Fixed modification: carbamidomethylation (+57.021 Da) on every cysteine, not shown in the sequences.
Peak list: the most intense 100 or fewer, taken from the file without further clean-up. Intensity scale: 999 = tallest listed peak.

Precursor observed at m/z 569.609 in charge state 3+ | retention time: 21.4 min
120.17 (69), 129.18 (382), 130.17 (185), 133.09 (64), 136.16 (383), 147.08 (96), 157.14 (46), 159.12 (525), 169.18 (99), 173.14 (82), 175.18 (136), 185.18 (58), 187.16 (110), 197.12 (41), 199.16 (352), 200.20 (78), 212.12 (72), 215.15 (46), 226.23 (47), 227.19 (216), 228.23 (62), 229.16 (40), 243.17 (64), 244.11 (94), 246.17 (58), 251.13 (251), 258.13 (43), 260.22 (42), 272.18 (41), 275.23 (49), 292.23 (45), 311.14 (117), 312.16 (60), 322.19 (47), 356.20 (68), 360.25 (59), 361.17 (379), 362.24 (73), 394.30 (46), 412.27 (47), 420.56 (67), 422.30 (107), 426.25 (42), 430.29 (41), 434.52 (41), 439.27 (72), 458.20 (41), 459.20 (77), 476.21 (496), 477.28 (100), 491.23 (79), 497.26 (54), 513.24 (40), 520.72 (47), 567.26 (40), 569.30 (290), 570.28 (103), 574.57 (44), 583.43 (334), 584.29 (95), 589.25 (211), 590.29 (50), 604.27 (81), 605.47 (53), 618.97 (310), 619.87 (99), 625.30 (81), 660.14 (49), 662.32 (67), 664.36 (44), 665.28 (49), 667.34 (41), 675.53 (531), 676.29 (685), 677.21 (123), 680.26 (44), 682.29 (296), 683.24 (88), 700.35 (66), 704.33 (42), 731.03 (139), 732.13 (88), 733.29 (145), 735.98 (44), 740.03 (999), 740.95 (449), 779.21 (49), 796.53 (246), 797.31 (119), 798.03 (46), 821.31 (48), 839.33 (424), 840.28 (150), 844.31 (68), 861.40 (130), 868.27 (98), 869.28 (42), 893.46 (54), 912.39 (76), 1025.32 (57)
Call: DQKPNVWYSLN(+0.98)GER
Confidence: confident
Mods: deamidation on N11
Chemical formula: C75H111N21O25
Explained intensity: 36%
Measured neutral mass: 1705.805 Da
Annotation: 175.18 is y1+, 361.17 is y3+, 476.21 is y4+, 589.25 is y5+, 676.29 is y6+, 839.33 is y7+, 513.24 is y8++, 796.53 is y13++, 244.11 is b2+, 682.29 is b6+, 868.27 is b7+, 458.20 is y4-H2O+, 459.20 is y4-NH3+, 664.36 is b6-H2O+, 136.16 is Imm-Y, 159.12 is Imm-W, 362.24 is y3+ iso1, 477.28 is y4+ iso1, 590.29 is y5+ iso1, 677.21 is y6+ iso1, 683.24 is b6+ iso1, 840.28 is y7+ iso1, 869.28 is b7+ iso1

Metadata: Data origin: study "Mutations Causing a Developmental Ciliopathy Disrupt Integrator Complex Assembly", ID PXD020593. Species in the dataset: Drosophila melanogaster and Homo sapiens. Experimental condition: strain: S2. For digestion, trypsin was used. Source instrument: Orbitrap Fusion. Expect fragment mass errors of up to 0.5 m/z.